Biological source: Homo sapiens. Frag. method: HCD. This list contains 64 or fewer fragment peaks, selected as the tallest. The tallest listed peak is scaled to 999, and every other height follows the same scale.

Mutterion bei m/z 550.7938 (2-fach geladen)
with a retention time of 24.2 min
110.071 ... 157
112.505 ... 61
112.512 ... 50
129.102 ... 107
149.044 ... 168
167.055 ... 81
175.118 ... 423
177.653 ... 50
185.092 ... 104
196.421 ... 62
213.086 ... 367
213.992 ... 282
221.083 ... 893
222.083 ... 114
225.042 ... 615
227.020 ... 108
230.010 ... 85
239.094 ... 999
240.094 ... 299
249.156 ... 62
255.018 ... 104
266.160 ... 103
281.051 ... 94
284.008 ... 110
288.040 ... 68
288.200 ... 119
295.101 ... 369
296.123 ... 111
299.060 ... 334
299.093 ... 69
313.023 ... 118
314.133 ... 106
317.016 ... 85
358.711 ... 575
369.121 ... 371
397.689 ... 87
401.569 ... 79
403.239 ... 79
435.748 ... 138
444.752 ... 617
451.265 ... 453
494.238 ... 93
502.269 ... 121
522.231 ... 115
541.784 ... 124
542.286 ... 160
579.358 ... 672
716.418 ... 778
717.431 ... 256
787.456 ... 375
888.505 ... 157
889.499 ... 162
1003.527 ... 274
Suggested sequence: PDTAHKYLR
How sure: 0.99
Other contenders: none in contention
Formula: C49H77N15O14
Theoretical neutral mass: 1099.5774 Da
Share of listed intensity explained: 48%
Residues the ladder does not order: none
What each peak is: 175.12 y1+ | 288.20 y2+ | 451.27 y3+ | 579.36 y4+ | 716.42 y5+ | 358.71 y5++ | 787.46 y6+ | 888.51 y7+ | 444.75 y7++ | 1003.53 y8+ | 502.27 y8++ | 213.09 b2+ | 314.13 b3+ | 522.23 b5+ | 435.75 y7-H2O++ | 296.12 b3-H2O+ | 185.09 a2+ | 541.78 precursor-H2O++ | 542.29 precursor-NH3++ | 266.16 internal HK | 110.07 imm. H